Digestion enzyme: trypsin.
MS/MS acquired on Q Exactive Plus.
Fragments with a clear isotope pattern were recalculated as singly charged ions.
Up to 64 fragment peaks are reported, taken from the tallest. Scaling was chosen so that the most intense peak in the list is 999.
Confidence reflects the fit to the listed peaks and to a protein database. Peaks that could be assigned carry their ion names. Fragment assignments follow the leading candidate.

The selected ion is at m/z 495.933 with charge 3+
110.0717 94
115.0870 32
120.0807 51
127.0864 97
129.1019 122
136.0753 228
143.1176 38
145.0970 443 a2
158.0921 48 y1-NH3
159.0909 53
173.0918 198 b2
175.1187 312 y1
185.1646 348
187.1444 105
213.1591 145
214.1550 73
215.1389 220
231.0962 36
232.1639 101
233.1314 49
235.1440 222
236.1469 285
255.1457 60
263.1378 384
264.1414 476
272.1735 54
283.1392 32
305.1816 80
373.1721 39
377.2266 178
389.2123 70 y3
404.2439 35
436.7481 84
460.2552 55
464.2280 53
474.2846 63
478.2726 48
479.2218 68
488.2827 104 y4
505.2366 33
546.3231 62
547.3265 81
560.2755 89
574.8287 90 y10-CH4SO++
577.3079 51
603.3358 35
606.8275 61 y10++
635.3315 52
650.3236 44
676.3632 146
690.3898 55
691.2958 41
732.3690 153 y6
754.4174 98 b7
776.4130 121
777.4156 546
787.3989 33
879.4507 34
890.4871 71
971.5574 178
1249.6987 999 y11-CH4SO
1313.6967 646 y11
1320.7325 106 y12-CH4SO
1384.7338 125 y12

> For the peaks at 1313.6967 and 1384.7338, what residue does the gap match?
Peak-to-peak difference 71.0371; matches alanine (A), residue mass 71.0371.

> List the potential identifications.
TATLRPNPM(ox)VVDR [0.99]

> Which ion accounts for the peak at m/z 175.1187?
That's y1 at m/z 175.1187, in other words the last residue (R), charge 1+.

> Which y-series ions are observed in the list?
y1, y3, y4, y6, y10, y11 and y12.